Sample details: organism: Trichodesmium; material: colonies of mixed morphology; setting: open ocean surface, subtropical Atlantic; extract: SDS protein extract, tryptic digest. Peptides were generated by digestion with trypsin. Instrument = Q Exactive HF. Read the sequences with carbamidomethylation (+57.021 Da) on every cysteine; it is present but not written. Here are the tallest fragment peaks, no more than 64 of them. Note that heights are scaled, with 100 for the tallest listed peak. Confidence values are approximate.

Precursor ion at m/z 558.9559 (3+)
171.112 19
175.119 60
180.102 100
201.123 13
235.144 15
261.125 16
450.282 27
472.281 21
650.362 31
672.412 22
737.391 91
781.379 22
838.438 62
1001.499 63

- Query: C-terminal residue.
  R, arginine.

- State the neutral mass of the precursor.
  It comes to 1673.846 Da, via (m/z − 1.00728) × 3.

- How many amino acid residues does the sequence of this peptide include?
  14 residues long.

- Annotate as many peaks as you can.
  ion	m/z
y1	175.119
b2	261.125
y3	450.282
y5	650.362
y6	737.391
y13^2	781.379
y7	838.438
y8	1001.499

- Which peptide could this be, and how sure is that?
  IM(+15.99)ADKVYTSAEFKR (firm)